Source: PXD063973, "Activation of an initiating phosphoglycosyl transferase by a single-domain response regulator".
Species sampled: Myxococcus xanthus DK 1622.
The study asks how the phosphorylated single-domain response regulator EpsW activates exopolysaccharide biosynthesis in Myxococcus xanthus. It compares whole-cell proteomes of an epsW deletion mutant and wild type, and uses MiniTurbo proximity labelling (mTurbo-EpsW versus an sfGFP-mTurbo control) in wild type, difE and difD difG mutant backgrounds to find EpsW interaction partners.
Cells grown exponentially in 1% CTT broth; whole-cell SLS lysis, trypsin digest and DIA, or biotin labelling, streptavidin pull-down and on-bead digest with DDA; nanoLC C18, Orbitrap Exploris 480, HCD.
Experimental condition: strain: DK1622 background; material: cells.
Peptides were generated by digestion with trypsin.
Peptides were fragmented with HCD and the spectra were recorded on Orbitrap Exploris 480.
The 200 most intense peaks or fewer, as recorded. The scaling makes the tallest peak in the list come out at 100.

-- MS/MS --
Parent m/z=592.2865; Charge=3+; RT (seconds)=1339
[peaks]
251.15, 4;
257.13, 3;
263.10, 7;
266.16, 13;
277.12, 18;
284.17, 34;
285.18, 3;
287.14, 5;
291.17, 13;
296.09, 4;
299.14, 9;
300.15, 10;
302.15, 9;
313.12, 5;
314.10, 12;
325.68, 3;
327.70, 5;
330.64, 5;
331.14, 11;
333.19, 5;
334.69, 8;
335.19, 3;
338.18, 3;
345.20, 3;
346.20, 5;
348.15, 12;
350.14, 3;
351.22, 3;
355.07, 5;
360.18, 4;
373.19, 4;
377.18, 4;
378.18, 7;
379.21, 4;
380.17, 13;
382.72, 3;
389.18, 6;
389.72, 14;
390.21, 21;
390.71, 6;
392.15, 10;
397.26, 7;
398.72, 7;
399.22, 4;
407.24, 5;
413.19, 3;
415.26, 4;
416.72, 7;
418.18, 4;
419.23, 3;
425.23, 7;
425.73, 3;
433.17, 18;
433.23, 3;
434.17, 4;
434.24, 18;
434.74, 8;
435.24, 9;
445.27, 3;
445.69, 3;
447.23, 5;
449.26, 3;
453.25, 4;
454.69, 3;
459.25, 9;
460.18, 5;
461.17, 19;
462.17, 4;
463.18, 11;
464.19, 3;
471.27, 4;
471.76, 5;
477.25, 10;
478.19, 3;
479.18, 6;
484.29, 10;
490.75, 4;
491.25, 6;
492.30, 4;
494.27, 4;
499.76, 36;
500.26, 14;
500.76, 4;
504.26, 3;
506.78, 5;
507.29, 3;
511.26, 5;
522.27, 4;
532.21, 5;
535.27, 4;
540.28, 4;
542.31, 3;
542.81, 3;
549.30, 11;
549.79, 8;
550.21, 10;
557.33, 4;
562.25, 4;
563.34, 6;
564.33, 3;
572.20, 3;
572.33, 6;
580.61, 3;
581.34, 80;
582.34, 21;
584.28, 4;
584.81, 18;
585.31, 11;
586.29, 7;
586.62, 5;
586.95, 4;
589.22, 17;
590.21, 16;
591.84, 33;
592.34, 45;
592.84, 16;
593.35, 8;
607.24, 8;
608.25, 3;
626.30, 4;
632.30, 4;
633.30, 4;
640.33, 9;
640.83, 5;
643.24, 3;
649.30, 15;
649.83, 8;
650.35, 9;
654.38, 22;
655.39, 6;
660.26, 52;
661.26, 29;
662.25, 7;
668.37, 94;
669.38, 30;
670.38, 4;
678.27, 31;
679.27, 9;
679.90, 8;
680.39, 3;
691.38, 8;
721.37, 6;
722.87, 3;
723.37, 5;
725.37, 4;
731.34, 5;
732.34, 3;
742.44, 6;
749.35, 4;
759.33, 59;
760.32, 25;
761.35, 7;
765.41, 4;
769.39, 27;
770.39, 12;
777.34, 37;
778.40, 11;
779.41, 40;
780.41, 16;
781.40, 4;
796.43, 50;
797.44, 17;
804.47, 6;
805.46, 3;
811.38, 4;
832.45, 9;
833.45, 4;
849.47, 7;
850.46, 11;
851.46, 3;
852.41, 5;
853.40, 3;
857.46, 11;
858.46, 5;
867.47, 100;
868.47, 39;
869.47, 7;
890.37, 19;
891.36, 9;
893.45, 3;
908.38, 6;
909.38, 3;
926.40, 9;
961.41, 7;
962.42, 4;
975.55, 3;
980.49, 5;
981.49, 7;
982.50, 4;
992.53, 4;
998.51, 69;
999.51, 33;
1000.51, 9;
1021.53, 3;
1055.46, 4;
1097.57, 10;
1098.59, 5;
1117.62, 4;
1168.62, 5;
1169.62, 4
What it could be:
- QSDFEAVMAQSPSLHK, firm
Mods: none
Elemental formula: C76H119N21O26S
Precursor mass error: +1.2 ppm
Backbone bonds with an ion: 11 of 15
Source protein: Cyclic nucleotide-binding domain protein (MXAN_6248, Q1CYZ6)
Position in protein: 192-207
Organism: Myxococcus xanthus
Cleavage: one end was not made by the enzyme
Order not shown by the fragments: Q1-F4, H15-K16
Explained peaks: y8 (867.47); y6 (668.37); y5 (581.34); y9 (998.51); b7-18 (759.33); b6-18 (660.26); y7 (796.43); y7-17 (779.41); y8 iso1 (868.47); b7 (777.34); y9^2 (499.76); y2 (284.17); y9 iso1 (999.51); b6 (678.27); y6 iso1 (669.38); b7-17 (760.32); y5 iso1 (582.34); y7-17^2 (390.21); b4-17 (461.17); b8-18 (890.37); y11^2 (584.81); y8^2 (434.24); int. FE (277.12); b5-18 (589.22); y7 iso1 (797.44); b5-17 (590.21); y7-17 iso1 (780.41); y9^2 iso1 (500.26); y7-18^2 (389.72); y2-18 (266.16); y5^2 (291.17); int. FEA (348.15); b3-17 (314.10); y11^2 iso1 (585.31); int. MAQ (331.14); y10^2 (549.30); int. DFEA (463.18); int. EAV (300.15); int. DFE (392.15); y10 (1097.57); y4 (484.29); y9 iso2 (1000.51); b6 iso1 (679.27); y12-18^2 (640.33); y8^2 iso2 (435.24); int. AVM (302.15); y6^2 (334.69); b5 (607.24); y8^2 iso1 (434.74); y9-17 (981.49); y8-18 (849.47); y8 iso2 (869.47); y7^2 (398.72); y8-18^2 (425.23); int. DF (263.10); b9-18 (961.41); precursor-18^3 (586.29); y3 (397.26); y9-17^2 (491.25); int. SDFE (479.18); b8 (908.38); b4-18 (460.18); y12-18^2 iso1 (640.83); precursor-18^3 iso1 (586.62); y11 (1168.62); int. AQS (287.14); b3-18 (313.12); int. FEAV (447.23); y9-18 (980.49); int. LH (251.15); y9^2 iso2 (500.76); y9-18^2 (490.75); int. AVMA (373.19); precursor-18^3 iso2 (586.95); y7^2 iso1 (399.22); a7 (749.35); y9-17 iso1 (982.50); b4-17 iso1 (462.17); y6 iso2 (670.38); y11 iso1 (1169.62); y6^2 iso1 (335.19); b8 iso1 (909.38); b4 (478.19); y6-18^2 (325.68); int. SDF (350.14); y2 iso1 (285.18); int. DFEA iso1 (464.19); y8-18^2 iso1 (425.73); int. SLH (338.18)